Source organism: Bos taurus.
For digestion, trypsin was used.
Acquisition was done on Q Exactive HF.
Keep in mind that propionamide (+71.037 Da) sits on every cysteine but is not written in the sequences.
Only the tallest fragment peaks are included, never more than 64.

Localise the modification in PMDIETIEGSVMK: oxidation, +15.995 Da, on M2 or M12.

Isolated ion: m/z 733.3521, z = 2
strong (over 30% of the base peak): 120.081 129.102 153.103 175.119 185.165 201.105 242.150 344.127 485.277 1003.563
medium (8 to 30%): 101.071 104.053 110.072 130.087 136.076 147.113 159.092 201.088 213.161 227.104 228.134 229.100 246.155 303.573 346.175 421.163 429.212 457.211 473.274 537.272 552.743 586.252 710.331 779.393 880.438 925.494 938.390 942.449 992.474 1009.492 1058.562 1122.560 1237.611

site: M12 | peptide: PMDIETIEGSVM(+15.99)K. The modification must be on M12, not on M2, to fit b3 at 344.127, b4 at 457.211 and y9 at 1009.492.

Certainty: 99%
Annotated peaks:
344.127 b3
201.105 a2
129.102 y1-H2O
1009.492 y9
147.113 y1
457.211 b4
880.438 y8
229.100 b2
1237.611 y11
586.252 b5
992.474 y9-NH3
779.393 y7
537.272 y5
473.274 y5-CH4SO
130.087 y1-NH3
1122.560 y10
104.053 imm M